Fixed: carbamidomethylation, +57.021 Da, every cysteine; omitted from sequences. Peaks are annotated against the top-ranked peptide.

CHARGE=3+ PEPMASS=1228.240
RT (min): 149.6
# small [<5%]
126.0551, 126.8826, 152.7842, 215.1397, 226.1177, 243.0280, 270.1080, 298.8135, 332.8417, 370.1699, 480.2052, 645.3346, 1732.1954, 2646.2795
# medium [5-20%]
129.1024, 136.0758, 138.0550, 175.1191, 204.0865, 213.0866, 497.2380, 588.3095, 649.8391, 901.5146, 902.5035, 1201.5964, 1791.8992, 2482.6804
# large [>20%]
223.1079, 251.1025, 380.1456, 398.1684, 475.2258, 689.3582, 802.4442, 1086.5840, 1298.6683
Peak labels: 175.1191 is y1; 475.2258 is y4; 588.3095 is y5; 689.3582 is y6; 802.4442 is y7; 901.5146 is y8; 1086.5840 is y10; 1298.6683 is y12; 649.8391 is y12 2+; 213.0866 is int(PD); 215.1397 is int(IT); 223.1079 is int(SY-CO); 251.1025 is int(SY); 270.1080 is int(PDG); 380.1456 is int(SYE); 398.1684 is int(PDGQ); 497.2380 is int(PDGQV); 136.0758 is immonium Y
Possible peptides:
1. DFEQEMVRAAASSSPERSYELPDGQVITIGNER as its M+1 isotope: low, 50%
2. DFEQ[+0.9840]EMVRAAASSSPERSYELPDGQVITIGNER: low, 40%
Deamidation and a 13C precursor both add about 1 Da.
Protein: Beta-actin-like protein 2 (ACTBL2, Q562R1)
Taxon: Homo sapiens

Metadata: Origin (species): Homo sapiens. Recorded for this sample: strain: HUVEC (primary human umbilical vein endothelial cells); material: endothelial cells; treatment: interleukin 1-beta; extract: cytoplasmic fraction; method: Q Exactive, data-dependent acquisition, label-free. Fragmentation type: HCD.